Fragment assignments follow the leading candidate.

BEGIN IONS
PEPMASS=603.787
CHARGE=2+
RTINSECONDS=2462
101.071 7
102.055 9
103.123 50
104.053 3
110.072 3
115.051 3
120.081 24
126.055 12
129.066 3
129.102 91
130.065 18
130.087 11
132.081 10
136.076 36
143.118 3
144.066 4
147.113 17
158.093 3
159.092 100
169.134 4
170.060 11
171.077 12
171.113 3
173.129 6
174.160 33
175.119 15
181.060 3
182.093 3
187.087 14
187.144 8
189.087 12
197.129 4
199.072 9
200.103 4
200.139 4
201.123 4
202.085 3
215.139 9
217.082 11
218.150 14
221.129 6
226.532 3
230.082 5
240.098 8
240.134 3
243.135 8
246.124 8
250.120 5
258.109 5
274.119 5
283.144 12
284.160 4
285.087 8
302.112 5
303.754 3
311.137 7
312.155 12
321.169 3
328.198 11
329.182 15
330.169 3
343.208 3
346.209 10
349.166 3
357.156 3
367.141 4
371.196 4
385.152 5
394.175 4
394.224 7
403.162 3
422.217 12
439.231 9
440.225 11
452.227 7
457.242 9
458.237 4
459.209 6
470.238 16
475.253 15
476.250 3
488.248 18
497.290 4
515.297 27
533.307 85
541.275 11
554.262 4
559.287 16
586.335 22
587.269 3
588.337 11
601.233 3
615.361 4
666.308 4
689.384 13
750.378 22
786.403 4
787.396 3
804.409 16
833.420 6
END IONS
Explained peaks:
y1	147.113
y2	218.150
y3	346.209
y4	475.253
y5	588.337
y6	689.384
y7	804.409
b2	217.082
b3	403.162
y1-H2O	129.102
y1-NH3	130.087
y2-H2O	200.139
y2-NH3	201.123
y3-H2O	328.198
y3-NH3	329.182
y4-H2O	457.242
y7-H2O	786.403
b2-H2O	199.072
b3-H2O	385.152
b5-H2O	601.233
a1	102.055
a2	189.087
internal DTL-H2O	312.155
internal DTL	330.169
internal LEQ	371.196
internal DTLE	459.209
immonium Q	101.071
immonium W	159.092
Hits:
#1 ESWDTLEQAK (0.99)
Modifications: none
Elemental formula: C52H79N13O20
Matched intensity: 37%
Cleavages seen: 8 of 9
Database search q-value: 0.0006
Precursor neutral mass: 1205.559 Da

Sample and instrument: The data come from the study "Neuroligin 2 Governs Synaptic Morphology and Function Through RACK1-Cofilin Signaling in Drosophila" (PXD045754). Species: Drosophila melanogaster. Cleaved with trypsin. MS instrument: Q Exactive | fragmentation: HCD.